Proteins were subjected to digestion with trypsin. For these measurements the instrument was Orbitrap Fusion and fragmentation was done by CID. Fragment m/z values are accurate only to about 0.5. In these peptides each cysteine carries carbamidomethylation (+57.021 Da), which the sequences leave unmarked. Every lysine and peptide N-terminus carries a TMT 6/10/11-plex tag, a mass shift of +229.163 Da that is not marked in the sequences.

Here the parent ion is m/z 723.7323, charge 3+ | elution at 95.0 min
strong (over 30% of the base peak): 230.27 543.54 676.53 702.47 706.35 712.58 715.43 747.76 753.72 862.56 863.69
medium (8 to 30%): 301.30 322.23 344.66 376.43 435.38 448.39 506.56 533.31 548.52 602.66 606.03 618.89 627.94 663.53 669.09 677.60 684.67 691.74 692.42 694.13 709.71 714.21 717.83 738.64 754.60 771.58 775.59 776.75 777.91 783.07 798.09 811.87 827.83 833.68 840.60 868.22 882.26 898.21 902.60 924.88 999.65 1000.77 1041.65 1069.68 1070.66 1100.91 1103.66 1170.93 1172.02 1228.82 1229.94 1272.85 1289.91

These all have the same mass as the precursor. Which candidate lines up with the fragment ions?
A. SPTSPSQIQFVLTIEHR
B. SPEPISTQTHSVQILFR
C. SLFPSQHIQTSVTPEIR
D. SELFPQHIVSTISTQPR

Option B. Counting the matched b and y ions gives 4 for A, 18 for B, 4 for C and 3 for D.

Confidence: confident, 99%
Fragment annotation: {"322.23": "y2", "435.38": "y3", "543.54": "b3", "548.52": "y4", "676.53": "y5", "738.64": "b12-H2O++", "747.76": "b12++", "753.72": "b5", "754.60": "b5 M+1", "775.59": "y6", "811.87": "b13++", "840.60": "b6", "862.56": "y7", "868.22": "b14++", "924.88": "b15++", "999.65": "y8", "1000.77": "y8 M+1", "1069.68": "b8", "1100.91": "y9", "1228.82": "y10", "1229.94": "y10 M+1"}